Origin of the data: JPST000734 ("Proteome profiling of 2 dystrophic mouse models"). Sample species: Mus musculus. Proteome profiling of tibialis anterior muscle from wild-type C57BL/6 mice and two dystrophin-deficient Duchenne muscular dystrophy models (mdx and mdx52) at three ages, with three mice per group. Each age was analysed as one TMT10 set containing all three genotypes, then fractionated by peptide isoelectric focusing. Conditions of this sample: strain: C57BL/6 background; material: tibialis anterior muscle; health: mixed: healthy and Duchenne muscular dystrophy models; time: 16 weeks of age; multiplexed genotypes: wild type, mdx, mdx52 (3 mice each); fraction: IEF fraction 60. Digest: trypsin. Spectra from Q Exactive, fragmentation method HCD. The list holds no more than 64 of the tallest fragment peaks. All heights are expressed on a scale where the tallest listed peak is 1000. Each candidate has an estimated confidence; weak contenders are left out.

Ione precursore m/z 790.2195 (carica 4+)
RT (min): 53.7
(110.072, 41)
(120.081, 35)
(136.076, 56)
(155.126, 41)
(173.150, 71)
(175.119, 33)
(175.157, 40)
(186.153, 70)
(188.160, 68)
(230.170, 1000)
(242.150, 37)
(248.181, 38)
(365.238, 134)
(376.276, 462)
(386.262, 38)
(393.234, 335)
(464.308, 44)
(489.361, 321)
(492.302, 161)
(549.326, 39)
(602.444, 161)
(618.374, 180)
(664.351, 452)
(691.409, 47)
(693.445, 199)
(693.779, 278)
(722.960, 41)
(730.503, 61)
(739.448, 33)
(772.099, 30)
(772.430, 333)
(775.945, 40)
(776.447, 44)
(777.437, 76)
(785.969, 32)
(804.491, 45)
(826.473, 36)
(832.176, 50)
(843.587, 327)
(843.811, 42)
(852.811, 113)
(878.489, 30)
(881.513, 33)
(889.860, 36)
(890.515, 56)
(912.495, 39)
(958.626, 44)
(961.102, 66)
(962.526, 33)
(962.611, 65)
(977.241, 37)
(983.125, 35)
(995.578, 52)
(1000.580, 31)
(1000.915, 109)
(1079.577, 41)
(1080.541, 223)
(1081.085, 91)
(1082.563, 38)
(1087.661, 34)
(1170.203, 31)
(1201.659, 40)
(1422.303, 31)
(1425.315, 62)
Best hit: [TMT6plex]-YVGDITSDIK[TMT6plex]YK[TMT6plex]EDLQILK[TMT6plex]
Match confidence: near certain
Other contenders: none found
Modifications: a TMT 6/10/11-plex tag on the N-terminus, a TMT 6/10/11-plex tag on K10, a TMT 6/10/11-plex tag on K12 and a TMT 6/10/11-plex tag on K19; Molecular formula: C134[13C]16H245N27[15N]4O41; Monoisotopic mass: 3156.8457 Da; Error: +1.0 ppm; Explained intensity: 74%; Backbone bonds with an ion: 16 of 18; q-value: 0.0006; Protein: Nebulin (Neb, A0A571BF58); Protein's organism: Mus musculus; Precursor neutral mass: 3156.849 Da
Interpreted peaks:
376.276: y1
489.361: y2
602.444: y3
730.503: y4
843.587: y5
1087.661: y7
722.960: y8++
804.491: y9++
983.125: y10++
693.445: y11+++
832.176: y15+++
393.234: b1
492.302: b2
549.326: b3
664.351: b4
777.437: b5
878.489: b6
1080.541: b8
775.945: b10++
772.430: b14+++
852.811: b16+++
365.238: a1
464.308: a2
785.969: parent-NH3++++
242.150: LQ internal
136.076: imm Y
230.170: whole tag
693.779: y11+++ M+1
776.447: b10++ M+1